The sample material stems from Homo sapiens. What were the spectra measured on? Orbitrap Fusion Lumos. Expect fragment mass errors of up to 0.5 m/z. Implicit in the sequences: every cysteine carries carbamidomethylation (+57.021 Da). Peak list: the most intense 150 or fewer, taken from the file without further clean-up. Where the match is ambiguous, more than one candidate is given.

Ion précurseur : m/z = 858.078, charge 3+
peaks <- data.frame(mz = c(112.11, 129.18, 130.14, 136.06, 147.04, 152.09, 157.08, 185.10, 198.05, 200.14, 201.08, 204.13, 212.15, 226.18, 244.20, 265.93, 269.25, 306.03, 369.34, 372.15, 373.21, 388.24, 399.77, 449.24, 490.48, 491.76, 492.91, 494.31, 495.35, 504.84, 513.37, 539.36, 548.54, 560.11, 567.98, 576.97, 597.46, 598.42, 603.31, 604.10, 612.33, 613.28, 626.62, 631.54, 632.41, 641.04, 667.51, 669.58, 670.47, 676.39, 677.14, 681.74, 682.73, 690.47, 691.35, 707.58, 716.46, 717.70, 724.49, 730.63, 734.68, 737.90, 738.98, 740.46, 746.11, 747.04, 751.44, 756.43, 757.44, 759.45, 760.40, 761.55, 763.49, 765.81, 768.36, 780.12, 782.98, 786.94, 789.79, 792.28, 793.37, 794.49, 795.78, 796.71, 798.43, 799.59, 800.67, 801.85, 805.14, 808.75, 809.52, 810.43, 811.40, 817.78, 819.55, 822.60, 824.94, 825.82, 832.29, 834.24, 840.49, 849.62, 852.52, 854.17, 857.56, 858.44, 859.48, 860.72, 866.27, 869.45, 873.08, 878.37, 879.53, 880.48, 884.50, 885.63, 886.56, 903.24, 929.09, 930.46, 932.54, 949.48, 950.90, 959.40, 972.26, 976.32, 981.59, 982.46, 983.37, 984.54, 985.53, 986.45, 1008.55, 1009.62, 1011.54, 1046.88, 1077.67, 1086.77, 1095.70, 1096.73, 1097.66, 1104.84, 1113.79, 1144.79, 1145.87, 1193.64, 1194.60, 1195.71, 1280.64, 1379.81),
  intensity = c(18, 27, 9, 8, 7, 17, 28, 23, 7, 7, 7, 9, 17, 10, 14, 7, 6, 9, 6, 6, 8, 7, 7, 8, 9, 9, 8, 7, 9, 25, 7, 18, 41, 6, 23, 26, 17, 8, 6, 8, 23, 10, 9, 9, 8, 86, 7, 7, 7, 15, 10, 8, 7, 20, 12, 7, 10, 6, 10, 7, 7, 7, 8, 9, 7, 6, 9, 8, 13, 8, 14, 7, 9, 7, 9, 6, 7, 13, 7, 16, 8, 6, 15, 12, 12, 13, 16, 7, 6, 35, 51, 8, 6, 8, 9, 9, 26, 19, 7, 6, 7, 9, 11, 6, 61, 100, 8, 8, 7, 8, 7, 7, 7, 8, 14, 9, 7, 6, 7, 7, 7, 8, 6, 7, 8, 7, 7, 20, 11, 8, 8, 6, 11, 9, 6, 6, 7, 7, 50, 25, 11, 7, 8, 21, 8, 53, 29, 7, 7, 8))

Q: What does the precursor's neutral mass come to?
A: 2571.212 Da, calculated as (m/z − 1.00728) × 3.

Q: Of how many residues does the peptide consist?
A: The peptide has 25 residues.

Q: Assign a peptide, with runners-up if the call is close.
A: REHASIDAQSGAGVPNPSTSAS[Phospho]PKK (high) or REHASIDAQSGAGVPNPSTS[Phospho]ASPKK (very low)
The doubt is over which residue is modified.

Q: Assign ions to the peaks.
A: 129.18 a1 or y1-H2O; 147.04 y1; 269.25 b2-NH3; 399.77 y7^2; 494.31 b4; 539.36 y4; 548.54 b10^2 or y11-H3PO4^2; 576.97 b11^2; 612.33 b12^2; 641.04 b13^2; 690.47 b14^2 or y15-H3PO4^2; 738.98 b15^2; 782.98 y16^2; 798.43 y7; 809.52 b7; 810.43 b7 M+1; 880.48 b8; 884.50 y9-H3PO4; 982.46 y9; 983.37 y9 M+1; 1008.55 b9; 1009.62 b9 M+1; 1095.70 b10 or y11-H3PO4; 1193.64 y11; 1194.60 y11 M+1; 1280.64 b13; 1379.81 b14

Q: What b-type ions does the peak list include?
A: b4, b7, b8, b9, b11, b12, b13, b14 and b15.